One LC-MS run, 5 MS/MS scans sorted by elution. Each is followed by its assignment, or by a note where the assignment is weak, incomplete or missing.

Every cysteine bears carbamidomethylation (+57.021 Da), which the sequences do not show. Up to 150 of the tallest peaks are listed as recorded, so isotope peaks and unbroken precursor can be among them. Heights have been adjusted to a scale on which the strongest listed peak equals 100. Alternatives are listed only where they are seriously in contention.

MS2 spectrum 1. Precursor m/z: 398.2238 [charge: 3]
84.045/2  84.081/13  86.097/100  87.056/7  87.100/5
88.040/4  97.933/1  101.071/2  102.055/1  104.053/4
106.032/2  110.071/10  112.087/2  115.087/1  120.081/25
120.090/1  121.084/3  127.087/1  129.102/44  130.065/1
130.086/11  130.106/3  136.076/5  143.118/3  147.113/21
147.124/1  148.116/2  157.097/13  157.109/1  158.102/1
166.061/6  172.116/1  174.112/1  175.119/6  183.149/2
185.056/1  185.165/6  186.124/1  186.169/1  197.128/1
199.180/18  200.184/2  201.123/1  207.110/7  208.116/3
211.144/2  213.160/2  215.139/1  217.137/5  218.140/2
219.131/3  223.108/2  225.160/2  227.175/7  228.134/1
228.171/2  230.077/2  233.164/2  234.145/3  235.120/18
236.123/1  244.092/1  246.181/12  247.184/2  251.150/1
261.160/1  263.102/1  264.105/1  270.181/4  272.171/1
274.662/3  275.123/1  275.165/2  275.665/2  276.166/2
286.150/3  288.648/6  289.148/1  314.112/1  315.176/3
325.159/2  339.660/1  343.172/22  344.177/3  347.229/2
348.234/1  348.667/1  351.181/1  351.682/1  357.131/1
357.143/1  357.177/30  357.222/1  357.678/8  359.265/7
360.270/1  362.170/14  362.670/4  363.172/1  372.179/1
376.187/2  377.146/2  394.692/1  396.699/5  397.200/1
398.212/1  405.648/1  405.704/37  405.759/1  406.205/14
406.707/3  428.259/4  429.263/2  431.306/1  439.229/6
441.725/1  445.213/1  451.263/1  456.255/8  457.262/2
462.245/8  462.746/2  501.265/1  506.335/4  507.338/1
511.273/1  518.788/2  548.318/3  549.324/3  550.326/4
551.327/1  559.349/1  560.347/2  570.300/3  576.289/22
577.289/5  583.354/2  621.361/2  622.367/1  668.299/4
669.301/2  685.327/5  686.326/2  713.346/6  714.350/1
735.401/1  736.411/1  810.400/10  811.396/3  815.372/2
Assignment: REGLNDFIVK as its M+2 isotope [99%]
Formula: C53H87N15O16
Cleavages seen: 8 of 9
Source protein: Uncharacterized protein (NEMVEDRAFT_v1g115630, A7SEW2)
Protein's organism: Nematostella vectensis
Annotation:
  84.045 imm E-H2O
  84.081 imm K-NH3
  86.097 imm L/I
  87.056 imm N
  87.100 imm L/I 13C
  88.040 imm D
  102.055 imm E
  112.087 imm R-NH3
  120.081 imm F
  121.084 imm F 13C
  129.102 y1-H2O
  130.086 y1-NH3
  130.106 y1-H2O 13C
  147.113 y1
  148.116 y1 13C
  228.171 y2-H2O
  246.181 y2
  247.184 y2 13C
  286.150 b2
  315.176 a3
  325.159 b3-H2O
  343.172 b3
  344.177 b3 13C
  359.265 y3
  360.270 y3 13C
  376.187 int. DFI
  377.146 int. NDF
  428.259 a4
  429.263 a4 13C
  439.229 b4-NH3
  456.255 b4
  457.262 b4 13C
  506.335 y4
  507.338 y4 13C
  570.300 b5
  621.361 y5
  622.367 y5 13C
  668.299 b6-NH3
  669.301 b6-NH3 13C
  685.327 b6
  686.326 b6 13C
  735.401 y6
  736.411 y6 13C
  815.372 b7-NH3

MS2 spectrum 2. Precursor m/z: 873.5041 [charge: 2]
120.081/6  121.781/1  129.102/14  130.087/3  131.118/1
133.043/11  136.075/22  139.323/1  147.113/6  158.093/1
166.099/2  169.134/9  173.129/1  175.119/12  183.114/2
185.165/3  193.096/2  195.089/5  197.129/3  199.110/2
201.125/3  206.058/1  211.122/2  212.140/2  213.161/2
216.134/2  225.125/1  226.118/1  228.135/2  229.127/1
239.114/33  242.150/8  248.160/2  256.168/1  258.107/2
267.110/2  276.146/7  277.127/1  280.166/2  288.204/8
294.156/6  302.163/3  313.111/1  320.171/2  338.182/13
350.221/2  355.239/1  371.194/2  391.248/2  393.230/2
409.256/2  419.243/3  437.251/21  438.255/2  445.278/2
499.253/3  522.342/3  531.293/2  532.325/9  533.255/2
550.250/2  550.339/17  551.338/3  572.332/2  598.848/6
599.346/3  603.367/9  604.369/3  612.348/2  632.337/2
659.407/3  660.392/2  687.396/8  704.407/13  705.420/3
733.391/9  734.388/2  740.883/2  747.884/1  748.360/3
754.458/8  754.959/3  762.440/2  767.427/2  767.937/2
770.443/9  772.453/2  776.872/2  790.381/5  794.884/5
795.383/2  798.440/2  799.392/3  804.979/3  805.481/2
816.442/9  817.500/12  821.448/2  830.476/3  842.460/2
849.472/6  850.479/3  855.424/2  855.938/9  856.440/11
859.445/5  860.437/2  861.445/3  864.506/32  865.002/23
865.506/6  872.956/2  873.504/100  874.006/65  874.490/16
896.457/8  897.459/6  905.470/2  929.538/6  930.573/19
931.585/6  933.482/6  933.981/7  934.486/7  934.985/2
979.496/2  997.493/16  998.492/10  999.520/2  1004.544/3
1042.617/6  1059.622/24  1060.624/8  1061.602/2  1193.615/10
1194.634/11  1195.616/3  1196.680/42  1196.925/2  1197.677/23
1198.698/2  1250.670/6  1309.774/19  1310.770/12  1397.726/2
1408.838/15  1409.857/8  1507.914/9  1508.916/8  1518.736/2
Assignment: unassigned

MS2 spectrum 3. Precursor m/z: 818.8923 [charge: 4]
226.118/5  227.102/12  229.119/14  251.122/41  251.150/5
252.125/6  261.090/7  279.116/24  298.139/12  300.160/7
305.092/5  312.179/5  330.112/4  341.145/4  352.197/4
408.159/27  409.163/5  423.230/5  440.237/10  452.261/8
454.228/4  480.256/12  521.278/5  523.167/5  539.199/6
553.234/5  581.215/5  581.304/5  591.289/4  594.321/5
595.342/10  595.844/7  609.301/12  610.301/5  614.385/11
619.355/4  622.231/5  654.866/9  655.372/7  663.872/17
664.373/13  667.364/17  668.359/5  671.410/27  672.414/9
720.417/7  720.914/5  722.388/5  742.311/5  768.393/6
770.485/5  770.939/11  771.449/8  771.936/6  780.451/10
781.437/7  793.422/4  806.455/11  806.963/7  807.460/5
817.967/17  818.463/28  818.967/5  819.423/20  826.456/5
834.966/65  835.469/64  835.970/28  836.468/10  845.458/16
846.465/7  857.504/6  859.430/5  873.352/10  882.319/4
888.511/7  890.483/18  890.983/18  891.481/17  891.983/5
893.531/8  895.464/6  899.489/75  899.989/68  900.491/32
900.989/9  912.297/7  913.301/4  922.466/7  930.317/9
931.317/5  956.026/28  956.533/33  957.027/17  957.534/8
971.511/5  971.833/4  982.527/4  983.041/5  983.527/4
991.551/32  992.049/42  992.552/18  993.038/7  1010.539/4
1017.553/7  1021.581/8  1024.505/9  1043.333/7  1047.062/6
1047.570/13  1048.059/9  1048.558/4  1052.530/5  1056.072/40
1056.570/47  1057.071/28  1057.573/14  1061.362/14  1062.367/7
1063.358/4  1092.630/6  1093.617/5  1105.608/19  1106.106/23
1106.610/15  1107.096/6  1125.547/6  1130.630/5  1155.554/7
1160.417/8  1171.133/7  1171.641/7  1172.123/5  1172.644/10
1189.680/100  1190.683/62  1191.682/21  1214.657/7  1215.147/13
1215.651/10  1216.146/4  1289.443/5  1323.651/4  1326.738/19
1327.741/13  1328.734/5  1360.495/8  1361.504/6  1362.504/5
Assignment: FMEMSGCSMVEAIEGATLHPAQLLNIQHR as its M+2 isotope [99%]
Formula: C139H224N40O43S4
Cleavages seen: 23 of 28
Source protein: N-acetylglucosamine-6-phosphate deacetylase (NEMVEDRAFT_v1g168601, A7SBC9)
Protein's organism: Nematostella vectensis
Annotation:
  229.119 int. VE
  251.122 a2
  251.150 int. LH
  252.125 a2 13C
  261.090 int. ME
  279.116 b2
  305.092 int. SGC
  312.179 y2
  352.197 int. TLH
  408.159 b3
  409.163 b3 13C
  440.237 y3
  539.199 b4
  595.342 y10++
  595.844 y10++ 13C
  663.872 y11++
  664.373 y11++ 13C
  667.364 y5
  720.417 y12++
  720.914 y12++ 13C
  770.939 y13++
  780.451 y6
  806.455 y14++
  806.963 y14++ 13C
  807.460 y14++ 13C2
  826.456 y15-NH3++
  834.966 y15++
  835.469 y15++ 13C
  835.970 y15++ 13C2
  836.468 y15++ 13C3
  890.483 y16-H2O++
  890.983 y16-H2O++ 13C
  891.481 y16-H2O++ 13C2
  891.983 y16-H2O++ 13C3
  893.531 y7
  899.489 y16++
  899.989 y16++ 13C
  900.491 y16++ 13C2
  900.989 y16++ 13C3
  912.297 b8-H2O
  913.301 b8-H2O 13C
  930.317 b8
  931.317 b8 13C
  956.026 y17++
  956.533 y17++ 13C
  957.027 y17++ 13C2
  957.534 y17++ 13C3
  983.041 y18-NH3++
  991.551 y18++
  992.049 y18++ 13C
  992.552 y18++ 13C2
  1021.581 y8
  1043.333 b9-H2O
  1047.062 y19-H2O++
  1047.570 y19-NH3++
  1056.072 y19++
  1056.570 y19++ 13C
  1057.071 y19++ 13C2
  1057.573 y19++ 13C3
  1061.362 b9
  1062.367 b9 13C
  1092.630 y9
  1105.608 y20++
  1106.106 y20++ 13C
  1106.610 y20++ 13C2
  1160.417 b10
  1171.133 y21++
  1171.641 y21++ 13C
  1172.644 y10-NH3
  1189.680 y10
  1190.683 y10 13C
  1191.682 y10 13C2
  1214.657 y22++
  1326.738 y11
  1327.741 y11 13C
  1328.734 y11 13C2
  1360.495 b12
  1361.504 b12 13C
  1362.504 b12 13C2

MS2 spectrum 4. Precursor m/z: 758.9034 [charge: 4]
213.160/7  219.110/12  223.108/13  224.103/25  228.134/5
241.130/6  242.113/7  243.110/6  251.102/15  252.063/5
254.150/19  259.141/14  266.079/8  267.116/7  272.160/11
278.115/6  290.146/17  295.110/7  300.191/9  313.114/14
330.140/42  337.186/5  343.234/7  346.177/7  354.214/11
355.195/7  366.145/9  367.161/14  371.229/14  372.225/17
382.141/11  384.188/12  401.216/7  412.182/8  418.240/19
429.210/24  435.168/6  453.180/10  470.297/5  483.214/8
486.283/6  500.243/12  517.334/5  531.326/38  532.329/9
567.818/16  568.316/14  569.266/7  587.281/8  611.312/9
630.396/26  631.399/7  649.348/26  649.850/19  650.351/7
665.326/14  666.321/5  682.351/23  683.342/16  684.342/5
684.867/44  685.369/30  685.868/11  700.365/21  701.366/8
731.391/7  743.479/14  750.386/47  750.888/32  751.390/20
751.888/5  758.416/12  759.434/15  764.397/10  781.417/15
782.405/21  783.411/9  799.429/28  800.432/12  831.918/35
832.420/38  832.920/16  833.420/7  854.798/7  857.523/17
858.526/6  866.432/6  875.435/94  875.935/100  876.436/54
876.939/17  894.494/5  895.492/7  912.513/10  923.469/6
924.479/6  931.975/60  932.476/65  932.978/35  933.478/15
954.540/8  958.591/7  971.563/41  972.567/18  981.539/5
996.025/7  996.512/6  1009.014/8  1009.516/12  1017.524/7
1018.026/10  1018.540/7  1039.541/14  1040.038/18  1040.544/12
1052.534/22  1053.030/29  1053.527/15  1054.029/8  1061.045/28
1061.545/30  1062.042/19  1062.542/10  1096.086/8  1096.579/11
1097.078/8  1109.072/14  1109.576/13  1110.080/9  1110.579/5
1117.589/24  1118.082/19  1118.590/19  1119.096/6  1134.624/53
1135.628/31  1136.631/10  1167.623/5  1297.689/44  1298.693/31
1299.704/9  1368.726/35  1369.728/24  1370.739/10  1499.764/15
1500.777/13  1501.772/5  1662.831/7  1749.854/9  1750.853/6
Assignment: SNQVASLVISK(+43.01)LSYMAYYNNLVLKDR [90%]
Formula: C135H218N36O41S
Cleavages seen: 22 of 25
Source protein: Vitellogenin (NEMVEDRAFT_v1g205229, A7S177)
Protein's organism: Nematostella vectensis
Annotation:
  213.160 int. LV
  223.108 int. SY-CO
  228.134 int. QV
  241.130 int. SK(+43.01)-H2O
  243.110 int. NQ
  251.102 int. SY
  254.150 int. ASL-H2O
  259.141 int. SK(+43.01)
  267.116 int. YM-CO
  272.160 int. ASL
  278.115 int. YN
  290.146 y2
  295.110 int. YM
  300.191 int. SLV
  313.114 b3-NH3
  330.140 b3
  354.214 int. ISK(+43.01)-H2O
  366.145 int. YMA
  371.229 int. VASL
  372.225 int. ISK(+43.01)
  382.141 int. SYM
  401.216 y3-NH3
  412.182 b4-NH3
  418.240 y3
  429.210 b4
  453.180 int. SYMA
  486.283 y8++
  500.243 b5
  531.326 y4
  532.329 y4 13C
  567.818 y9++
  568.316 y9++ 13C
  569.266 b6-H2O
  587.281 b6
  630.396 y5
  631.399 y5 13C
  649.348 y10++
  649.850 y10++ 13C
  650.351 y10++ 13C2
  682.351 b7-H2O
  683.342 b7-NH3
  684.342 b7-NH3 13C
  684.867 y11++
  685.369 y11++ 13C
  685.868 y11++ 13C2
  700.365 b7
  701.366 b7 13C
  743.479 y6
  750.386 y12++
  750.888 y12++ 13C
  751.390 y12++ 13C2
  751.888 y12++ 13C3
  781.417 b8-H2O
  782.405 b8-NH3
  783.411 b8-NH3 13C
  799.429 b8
  800.432 b8 13C
  831.918 y13++
  832.420 y13++ 13C
  832.920 y13++ 13C2
  833.420 y13++ 13C3
  857.523 y7
  858.526 y7 13C
  866.432 y14-H2O++
  875.435 y14++
  875.935 y14++ 13C
  876.436 y14++ 13C2
  876.939 y14++ 13C3
  895.492 b9-NH3
  912.513 b9
  923.469 y15-NH3++
  931.975 y15++
  932.476 y15++ 13C
  932.978 y15++ 13C2
  933.478 y15++ 13C3
  954.540 y8-NH3
  971.563 y8
  972.567 y8 13C
  981.539 b10-H2O
  1009.014 y16-NH3++
  1009.516 y16-NH3++ 13C
  1017.524 y16++
  1018.026 y16++ 13C
  1052.534 y17-NH3++
  1053.030 y17-NH3++ 13C
  1053.527 y17-NH3++ 13C2
  1054.029 y17-NH3++ 13C3
  1061.045 y17++
  1061.545 y17++ 13C
  1062.042 y17++ 13C2
  1062.542 y17++ 13C3
  1109.072 y18-NH3++
  1109.576 y18-NH3++ 13C
  1110.080 y18-NH3++ 13C2
  1110.579 y18-NH3++ 13C3
  1117.589 y18++
  1118.082 y18++ 13C
  1118.590 y18++ 13C2
  1119.096 y18++ 13C3
  1134.624 y9
  1135.628 y9 13C
  1136.631 y9 13C2
  1297.689 y10
  1298.693 y10 13C
  1299.704 y10 13C2
  1368.726 y11
  1369.728 y11 13C
  1370.739 y11 13C2
  1499.764 y12
  1500.777 y12 13C
  1501.772 y12 13C2
  1662.831 y13
  1749.854 y14
  1750.853 y14 13C

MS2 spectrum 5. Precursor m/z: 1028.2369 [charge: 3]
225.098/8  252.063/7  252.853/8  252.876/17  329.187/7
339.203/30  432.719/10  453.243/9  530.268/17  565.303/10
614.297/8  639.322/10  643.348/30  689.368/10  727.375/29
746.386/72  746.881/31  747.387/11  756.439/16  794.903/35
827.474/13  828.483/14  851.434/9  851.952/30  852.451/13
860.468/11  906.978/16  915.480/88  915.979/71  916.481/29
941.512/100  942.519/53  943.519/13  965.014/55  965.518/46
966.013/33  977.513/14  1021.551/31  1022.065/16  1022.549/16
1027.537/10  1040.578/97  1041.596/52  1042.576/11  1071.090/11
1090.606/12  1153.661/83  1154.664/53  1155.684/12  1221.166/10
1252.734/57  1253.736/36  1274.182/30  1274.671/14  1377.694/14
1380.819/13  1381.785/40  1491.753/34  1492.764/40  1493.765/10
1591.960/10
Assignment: HSFEIIHLLTGENPLQVLVNAIINSGPR as its M+1 isotope [99%]
Formula: C139H225N39O40
Cleavages seen: 19 of 27
Source protein: Small ribosomal subunit protein uS7 domain-containing protein (NEMVEDRAFT_v1g160743, A7RMZ3)
Protein's organism: Nematostella vectensis
Annotation:
  225.098 b2
  329.187 y3
  339.203 int. PLQ
  432.719 b7++
  453.243 int. NPLQ
  530.268 y5
  614.297 b5
  643.348 y6
  689.368 b12++
  727.375 b6
  746.386 b13++
  746.881 b13++ 13C
  747.387 b13++ 13C2
  756.439 y7
  794.903 b14++
  827.474 y8
  828.483 y8 13C
  851.434 b15++
  906.978 b16-NH3++
  915.480 b16++
  915.979 b16++ 13C
  916.481 b16++ 13C2
  941.512 y9
  942.519 y9 13C
  943.519 y9 13C2
  965.014 b17++
  965.518 b17++ 13C
  966.013 b17++ 13C2
  977.513 b8
  1021.551 b18++
  1040.578 y10
  1071.090 b19++
  1090.606 b9
  1153.661 y11
  1154.664 y11 13C
  1252.734 y12
  1253.736 y12 13C
  1377.694 b12
  1380.819 y13
  1491.753 b13
  1492.764 b13 13C
  1493.765 b13 13C2

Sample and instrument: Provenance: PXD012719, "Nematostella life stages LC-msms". The sample is from Nematostella vectensis. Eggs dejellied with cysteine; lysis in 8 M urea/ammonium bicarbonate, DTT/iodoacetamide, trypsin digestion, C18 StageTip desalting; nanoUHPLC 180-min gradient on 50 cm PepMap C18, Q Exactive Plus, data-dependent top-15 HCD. The proteins underwent trypsin digestion. Peptides were fragmented with HCD.